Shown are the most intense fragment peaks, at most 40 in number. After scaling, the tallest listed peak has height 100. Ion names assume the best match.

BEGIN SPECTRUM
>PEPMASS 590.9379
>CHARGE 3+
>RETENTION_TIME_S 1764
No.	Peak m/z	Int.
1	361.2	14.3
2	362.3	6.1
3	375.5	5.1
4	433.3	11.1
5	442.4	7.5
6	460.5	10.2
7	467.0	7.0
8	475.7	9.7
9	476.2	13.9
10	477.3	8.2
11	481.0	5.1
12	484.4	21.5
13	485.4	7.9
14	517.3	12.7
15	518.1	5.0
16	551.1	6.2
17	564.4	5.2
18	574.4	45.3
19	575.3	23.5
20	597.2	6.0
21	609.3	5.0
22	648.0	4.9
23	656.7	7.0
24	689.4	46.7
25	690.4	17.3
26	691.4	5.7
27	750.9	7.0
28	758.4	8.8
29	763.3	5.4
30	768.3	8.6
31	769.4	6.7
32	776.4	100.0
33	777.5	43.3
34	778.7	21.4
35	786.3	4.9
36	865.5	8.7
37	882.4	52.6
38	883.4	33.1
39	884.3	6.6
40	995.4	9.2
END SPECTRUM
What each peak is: 361.2 -> y3 | 517.3 -> y5 | 574.4 -> y6 | 689.4 -> y7 | 776.4 -> y8 | 476.2 -> y14³⁺ | 597.2 -> b6 | 768.3 -> b8 | 882.4 -> b9 | 995.4 -> b10 | 758.4 -> y8-H2O | 690.4 -> y7 iso1 | 777.5 -> y8 iso1 | 883.4 -> b9 iso1
Best candidate: GSEADHGNNISDGGVSVR, probability 99%
Mods: none
Theoretical neutral mass: 1769.7929 Da
Mass error: -0.6 ppm
Bonds covered: 9 of 17

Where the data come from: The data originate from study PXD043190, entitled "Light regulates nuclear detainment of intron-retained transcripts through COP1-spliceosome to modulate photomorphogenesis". The sample is from Arabidopsis thaliana. The sample: genotype: DCS6 overexpression (YFP tag); treatment: immunoprecipitation bait DCS6 (YFP tag). The enzyme used for digestion was trypsin. Tandem mass spectra were obtained on Orbitrap Fusion by means of HCD fragmentation. Fragment masses are of low resolution, good to about 0.5 m/z.